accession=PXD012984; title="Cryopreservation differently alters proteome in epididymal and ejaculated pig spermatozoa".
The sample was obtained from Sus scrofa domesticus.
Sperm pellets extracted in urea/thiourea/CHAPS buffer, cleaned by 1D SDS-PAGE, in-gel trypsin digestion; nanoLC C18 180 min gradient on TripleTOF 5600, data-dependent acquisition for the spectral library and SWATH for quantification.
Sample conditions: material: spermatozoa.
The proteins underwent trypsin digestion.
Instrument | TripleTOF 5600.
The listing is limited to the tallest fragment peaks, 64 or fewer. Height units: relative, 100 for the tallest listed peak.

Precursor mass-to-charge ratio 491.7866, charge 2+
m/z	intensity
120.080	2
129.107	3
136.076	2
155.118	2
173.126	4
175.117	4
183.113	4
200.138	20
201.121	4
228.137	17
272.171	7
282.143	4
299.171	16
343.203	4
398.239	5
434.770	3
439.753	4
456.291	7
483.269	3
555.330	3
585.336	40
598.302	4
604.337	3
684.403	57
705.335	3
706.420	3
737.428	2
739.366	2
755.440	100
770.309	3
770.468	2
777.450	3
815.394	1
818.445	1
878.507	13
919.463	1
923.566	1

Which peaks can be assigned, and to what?
y1 +R: 175.117
y2 +P: 272.171
y4 +LA: 456.291
y5 +E: 585.336
y6 +V: 684.403
y7 +A: 755.440
y8++ +L: 434.770
b2 +NL: 228.137
b3 +A: 299.171
b4 +V: 398.239
y7-H2O: 737.428
b3-NH3: 282.143
a2: 200.138
precursor-NH3++: 483.269

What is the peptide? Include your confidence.
NLAVELAPR [near certain]

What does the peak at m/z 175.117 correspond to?
It is y1 at m/z 175.117: the last residue (R), charge 1+.

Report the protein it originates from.
Dehydrogenase/reductase SDR family member 4 (DHRS4, Q8WNV7), residues 196 to 204 (not unique: other genes encoding it, 1).

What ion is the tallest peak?
The signal at m/z 755.440 corresponds to y7, namely the last 7 residues (AVELAPR), charge 1+.